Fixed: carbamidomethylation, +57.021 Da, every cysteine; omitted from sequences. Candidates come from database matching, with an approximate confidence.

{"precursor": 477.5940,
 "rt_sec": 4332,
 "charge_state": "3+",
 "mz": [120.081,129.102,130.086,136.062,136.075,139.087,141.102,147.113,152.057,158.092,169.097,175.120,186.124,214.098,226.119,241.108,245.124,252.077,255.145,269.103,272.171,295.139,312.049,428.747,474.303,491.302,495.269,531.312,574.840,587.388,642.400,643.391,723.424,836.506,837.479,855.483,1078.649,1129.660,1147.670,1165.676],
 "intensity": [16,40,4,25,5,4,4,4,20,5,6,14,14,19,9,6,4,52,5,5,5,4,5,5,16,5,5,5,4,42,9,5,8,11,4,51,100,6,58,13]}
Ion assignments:
y9: 1078.649
y10-H3PO4: 1147.670
y1: 175.120
b2: 186.124
y7-NH3: 836.506
y6-NH3: 723.424
b2-NH3: 169.097
y1-NH3: 158.092
b3-H3PO4: 255.145
y8++: 491.302
b10-H3PO4++: 531.312
y2: 272.171
Suggested sequence: GKS[Phospho]PQLALRQPR
How sure: strong
Matched intensity: 38% | Source protein: UBX domain-containing protein 6 (Ubxn6, Q99PL6) | Position in protein: 34-45 | Observed mass: 1429.760 Da | Residues the ladder does not order: G1-K2, Q5-Q10

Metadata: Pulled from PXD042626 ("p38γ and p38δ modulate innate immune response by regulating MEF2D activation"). The sample was taken from Mus musculus. Peritoneal macrophage lysate (0.5 mg) reduced with TCEP, alkylated with chloroacetamide, trypsin digested; TiO2 phosphopeptide enrichment, HLB desalting; nano reversed-phase LC 240-min gradient, Q Exactive, top-12 data-dependent HCD; PEAKS search. The sample was digested using trypsin. Spectrometer: Q Exactive HF.